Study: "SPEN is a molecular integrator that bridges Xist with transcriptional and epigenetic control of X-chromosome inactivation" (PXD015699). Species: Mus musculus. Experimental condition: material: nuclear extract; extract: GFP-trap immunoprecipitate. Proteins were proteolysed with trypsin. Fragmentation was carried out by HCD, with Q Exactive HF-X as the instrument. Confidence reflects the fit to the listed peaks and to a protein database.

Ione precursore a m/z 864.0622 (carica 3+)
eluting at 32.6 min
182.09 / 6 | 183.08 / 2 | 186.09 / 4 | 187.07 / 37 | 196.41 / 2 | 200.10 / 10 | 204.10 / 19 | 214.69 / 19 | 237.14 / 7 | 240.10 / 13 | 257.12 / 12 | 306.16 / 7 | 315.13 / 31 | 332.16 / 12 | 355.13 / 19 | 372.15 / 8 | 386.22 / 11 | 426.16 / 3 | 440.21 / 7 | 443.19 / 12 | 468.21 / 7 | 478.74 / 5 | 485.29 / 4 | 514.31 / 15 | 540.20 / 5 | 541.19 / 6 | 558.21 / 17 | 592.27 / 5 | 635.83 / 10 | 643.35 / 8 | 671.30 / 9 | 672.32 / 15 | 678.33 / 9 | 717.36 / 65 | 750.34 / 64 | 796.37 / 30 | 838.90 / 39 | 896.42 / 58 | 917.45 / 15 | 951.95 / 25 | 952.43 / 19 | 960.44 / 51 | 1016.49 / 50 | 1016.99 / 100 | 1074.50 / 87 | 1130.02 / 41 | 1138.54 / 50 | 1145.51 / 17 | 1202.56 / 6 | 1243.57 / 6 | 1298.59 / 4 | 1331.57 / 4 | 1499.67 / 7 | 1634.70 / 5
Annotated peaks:
- y3, 386.22
- y4, 514.31
- y5, 643.35
- y8²⁺, 478.74
- y11²⁺, 635.83
- y12²⁺, 717.36
- y14²⁺, 838.90
- y15²⁺, 896.42
- y16²⁺, 960.44
- y17²⁺, 1016.99
- y18²⁺, 1074.50
- y19²⁺, 1138.54
- y20²⁺, 1202.56
- b2, 187.07
- b3, 315.13
- b4, 443.19
- b5, 558.21
- b6, 671.30
- b14, 1634.70
- y19-NH3²⁺, 1130.02
- b4-NH3, 426.16
- b5-H2O, 540.20
- int AQ, 200.10
- int QQ, 257.12
- int QQD, 372.15
Best hit: DAQQDLQDQDYRTGPSEEKPNR
P(correct): 99%
Mods: none
Bonds covered: 13 of 21
Source protein: RNA binding motif protein 6 (Rbm6, S4R1W5)
Observed mass: 2589.165 Da
Order not shown by the fragments: D1-A2, Q9-D10, R12-G14, P15-E17, P20-R22